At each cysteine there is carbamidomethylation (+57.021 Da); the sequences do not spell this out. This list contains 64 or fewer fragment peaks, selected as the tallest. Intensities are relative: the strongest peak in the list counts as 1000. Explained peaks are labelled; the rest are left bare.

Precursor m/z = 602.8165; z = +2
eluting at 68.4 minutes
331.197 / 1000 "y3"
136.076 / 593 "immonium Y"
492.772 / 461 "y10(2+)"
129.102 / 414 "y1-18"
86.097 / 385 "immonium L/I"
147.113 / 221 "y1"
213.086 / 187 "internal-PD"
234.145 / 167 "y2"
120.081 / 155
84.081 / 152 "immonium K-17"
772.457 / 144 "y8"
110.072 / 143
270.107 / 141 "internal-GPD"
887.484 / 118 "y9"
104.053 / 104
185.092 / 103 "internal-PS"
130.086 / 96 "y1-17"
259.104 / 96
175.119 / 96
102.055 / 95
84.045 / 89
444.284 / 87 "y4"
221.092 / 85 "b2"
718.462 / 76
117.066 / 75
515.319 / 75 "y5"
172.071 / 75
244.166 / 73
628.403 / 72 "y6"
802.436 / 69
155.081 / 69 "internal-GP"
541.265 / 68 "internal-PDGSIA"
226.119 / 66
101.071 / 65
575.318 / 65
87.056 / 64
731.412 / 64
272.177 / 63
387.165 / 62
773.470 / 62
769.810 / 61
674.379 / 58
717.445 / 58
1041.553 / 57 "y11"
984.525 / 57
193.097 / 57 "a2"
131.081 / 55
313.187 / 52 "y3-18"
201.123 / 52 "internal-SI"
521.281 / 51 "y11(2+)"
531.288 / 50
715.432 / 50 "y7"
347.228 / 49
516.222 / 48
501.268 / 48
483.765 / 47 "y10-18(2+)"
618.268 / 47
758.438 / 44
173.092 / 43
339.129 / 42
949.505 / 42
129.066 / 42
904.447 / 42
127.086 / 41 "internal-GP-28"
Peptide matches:
- YGPDGSIAIPSK	near certain, 99%
Mods: none | Calculated monoisotopic mass: 1203.6136 Da | Precursor error: +4.1 ppm | Source protein: Succinyl-CoA:3-ketoacid-coenzyme A transferase (NEMVEDRAFT_v1g180278, A7RNT1) | Position in protein: 174-185 | Species: Nematostella vectensis | Neutral mass: 1203.618 Da

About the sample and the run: The analysed material came from Nematostella vectensis. Digested with trypsin. Fragmentation by HCD; spectra measured on Q Exactive.